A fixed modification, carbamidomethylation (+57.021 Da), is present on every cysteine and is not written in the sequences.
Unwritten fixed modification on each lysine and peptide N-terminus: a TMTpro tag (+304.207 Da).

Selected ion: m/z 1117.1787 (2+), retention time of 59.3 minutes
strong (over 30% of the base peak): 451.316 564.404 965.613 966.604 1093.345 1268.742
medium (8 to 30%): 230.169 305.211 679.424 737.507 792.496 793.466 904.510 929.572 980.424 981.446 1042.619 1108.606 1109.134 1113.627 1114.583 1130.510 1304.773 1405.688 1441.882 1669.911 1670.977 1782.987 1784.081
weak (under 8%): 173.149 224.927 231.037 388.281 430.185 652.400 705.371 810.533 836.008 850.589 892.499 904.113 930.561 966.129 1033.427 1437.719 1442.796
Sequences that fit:
#1 KLDPELHLDIK	secure, 99%
Mods: only the fixed ones
Chemical formula: C84[13C]21H176N18[15N]6O27
Calculated monoisotopic mass: 2232.3663 Da
Precursor mass error: -10.5 ppm
Explained intensity: 49%
Neutral mass: 2232.343 Da
Stretches of unproven order: P4-L6
Ions assigned:
b3	965.61
y8	1268.74
y2	564.40
y1	451.32
y3	679.42
b1	737.51
y4	792.50
whole tag	305.21
b6	1304.77
b7	1441.88
y5	929.57
b2	850.59

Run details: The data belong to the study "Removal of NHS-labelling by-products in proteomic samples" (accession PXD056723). Organisms in this study: Homo sapiens and Bos taurus. Sample details: strain: Expi293; material: cell line tryptic peptides; treatment: Tris quench. Digestion protease: trypsin. Mass spectrometer: Orbitrap Ascend. Fragmentation method: HCD.